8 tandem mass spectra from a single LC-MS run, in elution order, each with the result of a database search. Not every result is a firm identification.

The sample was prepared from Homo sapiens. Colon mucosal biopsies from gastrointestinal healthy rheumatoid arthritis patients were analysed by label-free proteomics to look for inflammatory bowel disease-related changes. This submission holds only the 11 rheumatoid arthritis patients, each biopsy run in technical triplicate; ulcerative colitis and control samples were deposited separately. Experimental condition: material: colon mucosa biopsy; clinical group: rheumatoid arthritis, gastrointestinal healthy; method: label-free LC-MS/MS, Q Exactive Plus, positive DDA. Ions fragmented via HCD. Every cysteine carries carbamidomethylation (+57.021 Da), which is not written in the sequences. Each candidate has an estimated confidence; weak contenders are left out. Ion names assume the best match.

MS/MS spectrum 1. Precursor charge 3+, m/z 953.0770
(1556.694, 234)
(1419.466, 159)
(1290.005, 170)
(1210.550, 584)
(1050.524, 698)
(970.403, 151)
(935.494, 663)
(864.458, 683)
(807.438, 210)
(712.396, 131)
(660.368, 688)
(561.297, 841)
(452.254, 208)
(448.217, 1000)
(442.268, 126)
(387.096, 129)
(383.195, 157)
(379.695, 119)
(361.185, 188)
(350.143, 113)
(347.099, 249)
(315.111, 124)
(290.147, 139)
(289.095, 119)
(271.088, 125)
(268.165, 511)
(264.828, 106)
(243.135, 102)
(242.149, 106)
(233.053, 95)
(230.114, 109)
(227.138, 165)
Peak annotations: 290.147: y(2) +DR | 361.185: y(3) +A | 448.217: y(4) +S | 561.297: y(5) +L | 660.368: y(6) +V | 807.438: y(7) +F | 864.458: y(8) +G | 935.494: y(9) +A | 1050.524: y(10) +D | 1210.550: y(11) +C | 452.254: b(5)-H2O | 268.165: internal PAV | 289.095: internal CQ | 315.111: internal GPC
Rank 1: TTPAVCEGPCVEGCQCDAGFVLSADR via the M+1 peak (very likely, 90%)
Molecular formula: C115H182N34O43S4
Taxon: Homo sapiens
Residues whose order the peaks leave open: T1-Q15, D25-R26

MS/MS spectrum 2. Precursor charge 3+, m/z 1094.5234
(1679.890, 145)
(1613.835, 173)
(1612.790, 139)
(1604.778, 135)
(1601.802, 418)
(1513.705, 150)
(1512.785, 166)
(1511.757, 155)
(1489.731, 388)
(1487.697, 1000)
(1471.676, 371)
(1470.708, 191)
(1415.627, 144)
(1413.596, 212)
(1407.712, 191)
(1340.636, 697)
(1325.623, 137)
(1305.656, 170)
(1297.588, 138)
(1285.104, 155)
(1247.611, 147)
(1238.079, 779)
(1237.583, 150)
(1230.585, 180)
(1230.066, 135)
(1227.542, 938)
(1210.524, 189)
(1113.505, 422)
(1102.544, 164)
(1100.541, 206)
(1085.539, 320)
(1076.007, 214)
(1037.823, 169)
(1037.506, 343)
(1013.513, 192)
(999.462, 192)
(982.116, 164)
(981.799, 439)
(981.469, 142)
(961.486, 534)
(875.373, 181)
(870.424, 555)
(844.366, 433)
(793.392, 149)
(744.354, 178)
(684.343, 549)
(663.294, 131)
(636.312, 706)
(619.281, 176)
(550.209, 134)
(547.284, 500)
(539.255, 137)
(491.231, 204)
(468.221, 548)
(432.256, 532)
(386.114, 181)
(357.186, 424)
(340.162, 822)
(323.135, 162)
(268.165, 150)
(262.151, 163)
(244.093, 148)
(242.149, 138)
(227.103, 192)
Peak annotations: 262.151: y(2) +SR | 432.256: y(4) +AV | 547.284: y(5) +D | 684.343: y(6) +H | 870.424: y(7) +W | 999.462: y(8) +E | 1113.505: y(9) +N | 1227.542: y(10) +N | 1340.636: y(11) +I | 1487.697: y(12) +F | 744.354: y(12)²⁺ | 1238.079: y(20)²⁺ | 1471.676: y(24)²⁺ | 268.165: b(3) +AVP | 491.231: y(8)-H2O²⁺ | 1210.524: y(10)-NH3 | 227.103: internal PE | 242.149: internal QI | 244.093: internal NE | 340.162: internal PNQ | 468.221: internal PNQQ | 550.209: internal FCNQ | 636.312: internal PAPNQQ
Rank 1: AVPAPNQQPEVFCNQIFINNEWHDAVSR via the M+1 peak (likely, 80%)

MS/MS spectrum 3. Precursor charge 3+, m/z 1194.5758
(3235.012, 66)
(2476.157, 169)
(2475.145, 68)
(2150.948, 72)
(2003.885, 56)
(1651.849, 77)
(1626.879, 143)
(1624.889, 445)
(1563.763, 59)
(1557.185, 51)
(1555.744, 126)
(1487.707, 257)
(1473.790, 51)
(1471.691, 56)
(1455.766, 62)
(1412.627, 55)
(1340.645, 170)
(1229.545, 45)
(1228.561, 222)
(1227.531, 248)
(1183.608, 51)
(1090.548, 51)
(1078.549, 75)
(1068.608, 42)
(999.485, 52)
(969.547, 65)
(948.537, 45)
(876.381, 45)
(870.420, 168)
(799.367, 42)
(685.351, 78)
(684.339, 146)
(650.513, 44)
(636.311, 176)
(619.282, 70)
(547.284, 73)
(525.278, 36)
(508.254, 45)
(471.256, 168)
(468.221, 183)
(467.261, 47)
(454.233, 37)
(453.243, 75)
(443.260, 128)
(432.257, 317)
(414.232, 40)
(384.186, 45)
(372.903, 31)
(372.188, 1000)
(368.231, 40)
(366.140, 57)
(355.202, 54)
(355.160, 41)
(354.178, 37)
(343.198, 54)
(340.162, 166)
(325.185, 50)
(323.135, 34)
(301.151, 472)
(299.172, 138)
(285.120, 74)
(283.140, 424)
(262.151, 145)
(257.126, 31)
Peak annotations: 262.151: y(2) +SR | 432.257: y(4) +AV | 547.284: y(5) +D | 684.339: y(6) +H | 870.420: y(7) +W | 1227.531: y(10) +NNE | 1340.645: y(11) +I | 1487.707: y(12) +F | 2475.145: y(20) | 1471.691: y(24)²⁺ | 1555.744: y(26)²⁺ +PA | 301.151: b(3) +ATQ | 372.188: b(4) +A | 471.256: b(5) +V | 283.140: b(3)-H2O | 354.178: b(4)-H2O | 355.160: b(4)-NH3 | 453.243: b(5)-H2O | 454.233: b(5)-NH3 | 443.260: a(5) | 257.126: internal QQ | 299.172: internal QAV | 340.162: internal PNQ | 468.221: internal PNQQ | 508.254: internal PAPNQ | 636.311: internal PAPNQQ | 2476.157: y(20)+i
Rank 1: ATQAVPAPNQQPEVFCNQIFINNEWHDAVSR via the M+1 peak (very likely, 90%)
Molecular formula: C157H234N46O49S
Taxon: Homo sapiens
Residues whose order the peaks leave open: A1-Q3, P6-A7, P8-Q11, P12-I19, N22-E24, A28-V29, S30-R31

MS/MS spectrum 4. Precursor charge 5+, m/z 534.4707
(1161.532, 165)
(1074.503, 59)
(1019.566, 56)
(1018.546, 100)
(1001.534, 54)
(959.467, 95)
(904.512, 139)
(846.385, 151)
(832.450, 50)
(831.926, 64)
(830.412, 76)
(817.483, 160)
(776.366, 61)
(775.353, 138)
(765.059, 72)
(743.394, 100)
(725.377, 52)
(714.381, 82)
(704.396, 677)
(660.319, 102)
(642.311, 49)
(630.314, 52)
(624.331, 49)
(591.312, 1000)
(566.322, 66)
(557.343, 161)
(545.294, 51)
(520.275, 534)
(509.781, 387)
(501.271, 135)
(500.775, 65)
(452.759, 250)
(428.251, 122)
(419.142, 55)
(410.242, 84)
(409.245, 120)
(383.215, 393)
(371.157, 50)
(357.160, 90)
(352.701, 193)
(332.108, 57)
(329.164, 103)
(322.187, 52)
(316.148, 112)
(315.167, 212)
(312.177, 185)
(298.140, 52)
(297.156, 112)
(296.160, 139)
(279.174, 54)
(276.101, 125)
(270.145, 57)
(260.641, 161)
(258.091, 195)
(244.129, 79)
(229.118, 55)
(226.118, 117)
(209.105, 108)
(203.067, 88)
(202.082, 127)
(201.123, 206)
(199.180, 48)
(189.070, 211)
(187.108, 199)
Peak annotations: 312.177: y(2) +HR | 383.215: y(3) +A | 520.275: y(4) +H | 260.641: y(4)²⁺ | 591.312: y(5) +A | 296.160: y(5)²⁺ | 704.396: y(6) +I | 352.701: y(6)²⁺ | 817.483: y(7) +L | 409.245: y(7)²⁺ | 904.512: y(8) +S | 452.759: y(8)²⁺ | 1018.546: y(9) +N | 509.781: y(9)²⁺ | 566.322: y(10)²⁺ +L | 831.926: y(15)²⁺ | 1001.534: y(9)-NH3 | 500.775: y(9)-H2O²⁺ | 501.271: y(9)-NH3²⁺ | 187.108: internal SV | 201.123: internal LS | 202.082: internal NS | 203.067: internal SD | 209.105: internal AH | 229.118: internal DL | 244.129: internal DK | 315.167: internal ADK | 322.187: internal IAH | 332.108: internal TDD | 419.142: internal STDD | 428.251: internal LADK
Rank 1: (carb)-M(ox)SVSDLADKLSTDDLNSLIAHAHR (very likely, 90%)
Molecular formula: C110H182N34O41S
Taxon: Homo sapiens
Residues whose order the peaks leave open: M1-K9, L10-D14, H23-R24

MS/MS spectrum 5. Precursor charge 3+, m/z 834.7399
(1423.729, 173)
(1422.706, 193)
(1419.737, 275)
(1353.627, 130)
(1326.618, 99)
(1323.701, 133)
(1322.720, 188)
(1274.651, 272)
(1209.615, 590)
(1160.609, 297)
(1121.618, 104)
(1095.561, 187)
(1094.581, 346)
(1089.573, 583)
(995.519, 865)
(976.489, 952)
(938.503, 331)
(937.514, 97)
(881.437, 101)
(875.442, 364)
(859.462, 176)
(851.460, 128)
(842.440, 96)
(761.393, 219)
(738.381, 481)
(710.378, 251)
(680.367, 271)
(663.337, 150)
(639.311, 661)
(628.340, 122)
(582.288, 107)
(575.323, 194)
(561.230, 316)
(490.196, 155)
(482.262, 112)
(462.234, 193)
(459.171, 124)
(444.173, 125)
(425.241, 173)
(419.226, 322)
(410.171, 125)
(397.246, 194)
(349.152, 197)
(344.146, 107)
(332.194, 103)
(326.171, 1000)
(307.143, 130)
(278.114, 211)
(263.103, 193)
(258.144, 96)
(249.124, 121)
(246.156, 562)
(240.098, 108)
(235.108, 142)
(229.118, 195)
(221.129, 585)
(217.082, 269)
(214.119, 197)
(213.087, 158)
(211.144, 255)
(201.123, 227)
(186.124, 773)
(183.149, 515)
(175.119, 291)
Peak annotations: 175.119: y(1) +R | 246.156: y(2) +A | 462.234: y(4) +TD | 761.393: y(6) +WL | 875.442: y(7) +N | 976.489: y(8) +T | 1089.573: y(9) +L | 1160.609: y(10) +A | 1274.651: y(11) +N | 349.152: internal YNA
Rank 1: VYDITSRETYNALTNWLTDAR (very likely, 90%)
Molecular formula: C110H168N30O37
Taxon: Homo sapiens
Residues whose order the peaks leave open: V1-Y10, W16-L17, T18-D19

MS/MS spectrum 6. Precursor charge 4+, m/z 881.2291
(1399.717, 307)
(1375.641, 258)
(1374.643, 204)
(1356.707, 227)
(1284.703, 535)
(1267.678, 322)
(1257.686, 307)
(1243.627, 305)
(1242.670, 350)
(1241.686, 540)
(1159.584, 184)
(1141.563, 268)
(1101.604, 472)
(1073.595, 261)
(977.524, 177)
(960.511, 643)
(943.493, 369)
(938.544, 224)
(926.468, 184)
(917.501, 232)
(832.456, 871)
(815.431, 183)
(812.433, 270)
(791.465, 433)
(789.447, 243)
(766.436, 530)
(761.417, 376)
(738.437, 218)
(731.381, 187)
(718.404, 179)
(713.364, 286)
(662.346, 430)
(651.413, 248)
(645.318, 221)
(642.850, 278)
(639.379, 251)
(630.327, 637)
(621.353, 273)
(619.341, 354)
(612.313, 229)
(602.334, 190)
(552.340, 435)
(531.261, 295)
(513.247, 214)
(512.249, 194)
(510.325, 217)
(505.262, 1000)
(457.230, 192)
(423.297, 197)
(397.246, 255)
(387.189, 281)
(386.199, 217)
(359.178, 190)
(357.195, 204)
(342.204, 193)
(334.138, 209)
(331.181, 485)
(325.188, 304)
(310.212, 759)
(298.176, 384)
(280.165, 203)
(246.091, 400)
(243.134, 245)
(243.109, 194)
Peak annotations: 505.262: y(4) | 662.346: y(5) +R(cit) | 761.417: y(6) +V | 832.456: y(7) +A | 960.511: y(8) +Q | 1073.595: y(9) +I | 1284.703: y(11) +PN | 642.850: y(11)²⁺ | 1399.717: y(12) +D | 246.091: b(3) +MGG | 359.178: b(4) +I | 531.261: b(6) +TA | 630.327: b(7) +V | 731.381: b(8) +T | 1159.584: b(12) | 386.199: y(3)-H2O | 387.189: y(3)-NH3 | 645.318: y(5)-NH3 | 815.431: y(7)-NH3 | 943.493: y(8)-NH3 | 1267.678: y(11)-NH3 | 513.247: b(6)-H2O | 612.313: b(7)-H2O | 713.364: b(8)-H2O | 812.433: b(9)-H2O | 926.468: b(10)-H2O | 1141.563: b(12)-H2O | 331.181: a(4) | 602.334: a(7) | 243.109: internal NQ | 243.134: internal LE | 280.165: internal LSP-H2O | 298.176: internal LSP | 310.212: internal PLV | 325.188: internal PNI | 342.204: internal VLE | 397.246: internal SPLV | 423.297: internal PLVL | 457.230: internal LEVD | 552.340: internal PLVLE
Rank 1: MGGITAVTVNQSLLSPLVLEVDPNIQAVR(cit)TQEK (very likely, 85%)
Molecular formula: C153H261N41O51S
Taxon: Homo sapiens
Residues whose order the peaks leave open: M1-G3, T5-A6, V9-S12, L13-V21, P23-N24, T30-K33

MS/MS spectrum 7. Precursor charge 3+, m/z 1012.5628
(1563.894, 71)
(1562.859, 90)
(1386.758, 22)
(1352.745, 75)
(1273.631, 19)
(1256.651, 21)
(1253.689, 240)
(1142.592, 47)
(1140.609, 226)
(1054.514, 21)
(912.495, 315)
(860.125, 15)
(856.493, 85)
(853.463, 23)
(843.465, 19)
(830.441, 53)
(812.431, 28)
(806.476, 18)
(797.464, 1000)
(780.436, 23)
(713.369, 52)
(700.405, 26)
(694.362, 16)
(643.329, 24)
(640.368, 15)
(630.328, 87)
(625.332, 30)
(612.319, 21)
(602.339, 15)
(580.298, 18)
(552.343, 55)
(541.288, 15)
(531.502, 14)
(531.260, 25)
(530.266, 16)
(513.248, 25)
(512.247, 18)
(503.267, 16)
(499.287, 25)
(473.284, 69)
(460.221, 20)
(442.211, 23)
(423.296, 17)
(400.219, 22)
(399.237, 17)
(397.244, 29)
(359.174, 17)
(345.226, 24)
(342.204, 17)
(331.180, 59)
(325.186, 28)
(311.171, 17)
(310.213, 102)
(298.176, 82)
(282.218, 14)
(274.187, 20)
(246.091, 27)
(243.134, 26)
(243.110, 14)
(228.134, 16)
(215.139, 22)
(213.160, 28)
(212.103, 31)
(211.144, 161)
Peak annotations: 274.187: y(2) +VR | 345.226: y(3) +A | 473.284: y(4) +Q | 700.405: y(6) +NI | 797.464: y(7) +P | 399.237: y(7)²⁺ | 912.495: y(8) +D | 1140.609: y(10) +EV | 1253.689: y(11) +L | 1352.745: y(12) +V | 1562.859: y(14) +PL | 246.091: b(3) +MGG | 359.174: b(4) +I | 460.221: b(5) +T | 531.260: b(6) +A | 630.328: b(7) +V | 830.441: b(9) +TV | 780.436: y(7)-NH3 | 1386.758: y(26)-NH3²⁺ | 442.211: b(5)-H2O | 513.248: b(6)-H2O | 612.319: b(7)-H2O | 713.369: b(8)-H2O | 812.431: b(9)-H2O | 1054.514: b(11)-H2O | 331.180: a(4) | 503.267: a(6) | 211.144: internal PL | 212.103: internal PN | 213.160: internal LV | 215.139: internal IT | 228.134: internal NI | 243.110: internal NQ | 243.134: internal LE | 298.176: internal LSP | 310.213: internal PLV | 325.186: internal PNI | 342.204: internal VLE | 397.244: internal SPLV | 423.296: internal PLVL | 552.343: internal PLVLE
Rank 1: MGGITAVTVNQSLLSPLVLEVDPNIQAVR via the M+1 peak (very likely, 85%)
Molecular formula: C133H228N36O42S
Taxon: Homo sapiens
Residues whose order the peaks leave open: M1-G3, T8-V9, N10-S15, P16-L17, E20-V21, N24-I25, V28-R29

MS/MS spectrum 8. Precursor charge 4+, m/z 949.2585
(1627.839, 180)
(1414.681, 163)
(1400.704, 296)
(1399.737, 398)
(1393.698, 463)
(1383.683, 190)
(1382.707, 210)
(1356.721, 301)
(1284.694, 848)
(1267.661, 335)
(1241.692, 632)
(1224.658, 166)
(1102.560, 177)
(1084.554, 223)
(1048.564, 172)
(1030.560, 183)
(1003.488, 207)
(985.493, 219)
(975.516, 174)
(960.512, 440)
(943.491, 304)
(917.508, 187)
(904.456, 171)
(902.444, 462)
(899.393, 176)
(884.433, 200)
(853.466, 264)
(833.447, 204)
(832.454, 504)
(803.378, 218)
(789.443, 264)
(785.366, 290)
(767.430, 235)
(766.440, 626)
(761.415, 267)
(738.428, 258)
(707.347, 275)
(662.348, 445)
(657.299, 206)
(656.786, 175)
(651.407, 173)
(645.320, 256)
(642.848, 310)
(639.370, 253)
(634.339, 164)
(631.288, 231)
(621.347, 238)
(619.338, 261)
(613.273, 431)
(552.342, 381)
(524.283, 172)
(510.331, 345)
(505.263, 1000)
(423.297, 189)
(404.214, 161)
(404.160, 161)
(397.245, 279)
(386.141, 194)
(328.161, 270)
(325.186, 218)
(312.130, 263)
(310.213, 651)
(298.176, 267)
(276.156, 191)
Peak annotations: 276.156: y(2) +EK | 404.214: y(3) +Q | 505.263: y(4) +T | 662.348: y(5) +R(cit) | 761.415: y(6) +V | 832.454: y(7) +A | 960.512: y(8) +Q | 1284.694: y(11) +PNI | 642.848: y(11)²⁺ | 1399.737: y(12) +D | 1627.839: y(14) +EV | 404.160: b(5) | 631.288: b(8) +GGI | 803.378: b(10) +TA | 902.444: b(11) +V | 1003.488: b(12) +T | 1102.560: b(13) +V | 645.320: y(5)-NH3 | 943.491: y(8)-NH3 | 1267.661: y(11)-NH3 | 634.339: y(11)-NH3²⁺ | 1382.707: y(12)-NH3 | 613.273: b(8)-H2O | 785.366: b(10)-H2O | 884.433: b(11)-H2O | 1084.554: b(13)-H2O | 1414.681: b(16)-NH3 | 298.176: internal LSP | 310.213: internal PLV | 325.186: internal PNI | 397.245: internal SPLV | 423.297: internal PLVL | 524.283: internal PNIQA | 552.342: internal PLVLE | 651.407: internal PLVLEV
Rank 1: GASGMGGITAVTVNQSLLSPLVLEVDPNIQAVR(cit)TQEK (very likely, 90%)
Molecular formula: C163H277N45O56S
Taxon: Homo sapiens
Residues whose order the peaks leave open: G1-M5, G6-I8, T9-A10, N14-L23, E24-V25, P27-I29, E36-K37